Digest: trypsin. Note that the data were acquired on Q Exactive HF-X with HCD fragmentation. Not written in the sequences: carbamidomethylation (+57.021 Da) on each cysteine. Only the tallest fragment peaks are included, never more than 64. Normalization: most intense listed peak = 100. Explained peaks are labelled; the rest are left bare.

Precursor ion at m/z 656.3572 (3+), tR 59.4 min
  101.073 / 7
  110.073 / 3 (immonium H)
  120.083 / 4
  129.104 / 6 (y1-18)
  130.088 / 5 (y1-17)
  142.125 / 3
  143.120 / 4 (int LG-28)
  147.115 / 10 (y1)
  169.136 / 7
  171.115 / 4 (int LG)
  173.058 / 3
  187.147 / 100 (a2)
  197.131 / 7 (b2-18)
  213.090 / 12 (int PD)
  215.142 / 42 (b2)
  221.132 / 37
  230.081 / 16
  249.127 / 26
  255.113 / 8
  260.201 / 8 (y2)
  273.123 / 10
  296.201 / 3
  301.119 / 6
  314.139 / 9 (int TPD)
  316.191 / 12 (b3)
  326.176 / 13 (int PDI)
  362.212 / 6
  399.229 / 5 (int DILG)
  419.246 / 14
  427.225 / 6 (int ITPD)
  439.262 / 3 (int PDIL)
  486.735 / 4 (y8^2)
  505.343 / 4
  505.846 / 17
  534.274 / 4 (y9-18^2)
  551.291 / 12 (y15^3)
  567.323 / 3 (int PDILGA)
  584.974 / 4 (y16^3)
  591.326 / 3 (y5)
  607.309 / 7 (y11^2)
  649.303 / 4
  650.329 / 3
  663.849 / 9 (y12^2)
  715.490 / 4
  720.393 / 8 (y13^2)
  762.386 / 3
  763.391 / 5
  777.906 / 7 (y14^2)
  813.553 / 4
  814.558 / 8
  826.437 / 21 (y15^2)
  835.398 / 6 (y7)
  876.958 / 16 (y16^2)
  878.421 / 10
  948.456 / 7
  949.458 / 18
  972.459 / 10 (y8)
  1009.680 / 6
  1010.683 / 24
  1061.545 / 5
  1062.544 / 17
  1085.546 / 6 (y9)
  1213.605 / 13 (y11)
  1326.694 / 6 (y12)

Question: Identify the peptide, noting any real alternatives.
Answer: {"TITPDILGALHEDEAMLK": 0.99}